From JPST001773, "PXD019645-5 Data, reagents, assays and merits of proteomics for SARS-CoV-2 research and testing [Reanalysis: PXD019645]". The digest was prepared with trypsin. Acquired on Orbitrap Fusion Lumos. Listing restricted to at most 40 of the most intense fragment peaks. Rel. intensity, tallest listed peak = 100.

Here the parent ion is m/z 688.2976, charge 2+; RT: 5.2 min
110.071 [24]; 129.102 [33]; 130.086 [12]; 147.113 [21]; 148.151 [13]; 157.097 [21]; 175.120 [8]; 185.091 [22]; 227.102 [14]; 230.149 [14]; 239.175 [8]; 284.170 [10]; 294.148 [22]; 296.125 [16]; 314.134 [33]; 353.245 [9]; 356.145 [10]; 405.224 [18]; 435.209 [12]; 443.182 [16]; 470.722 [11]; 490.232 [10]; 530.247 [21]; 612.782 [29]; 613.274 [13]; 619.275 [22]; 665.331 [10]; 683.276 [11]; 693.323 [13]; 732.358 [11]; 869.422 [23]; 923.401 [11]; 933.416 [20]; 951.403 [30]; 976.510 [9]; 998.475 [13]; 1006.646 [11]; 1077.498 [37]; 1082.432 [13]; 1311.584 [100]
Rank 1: SPEEHLEEMM[Oxidation]K - high
PTMs: oxidation on M10; Calculated monoisotopic mass: 1374.5796 Da; Matched intensity: 53%; Cleavages seen: 7 of 10; Measured neutral mass: 1374.581 Da
What each peak is: 147.113 -> y_1, 294.148 -> y_2, 683.276 -> y_5, 933.416 -> y_7, 185.091 -> b_2, 314.134 -> b_3, 443.182 -> b_4, 693.323 -> b_6, 951.403 -> b_8, 1082.432 -> b_9, 129.102 -> y_1-H2O, 130.086 -> y_1-NH3, 230.149 -> y_2-CH4SO, 490.232 -> y_4-CH4SO, 619.275 -> y_5-CH4SO, 732.358 -> y_6-CH4SO, 869.422 -> y_7-CH4SO, 296.125 -> b_3-H2O, 157.097 -> a_2, 356.145 -> internal-PEE, 110.071 -> immonium H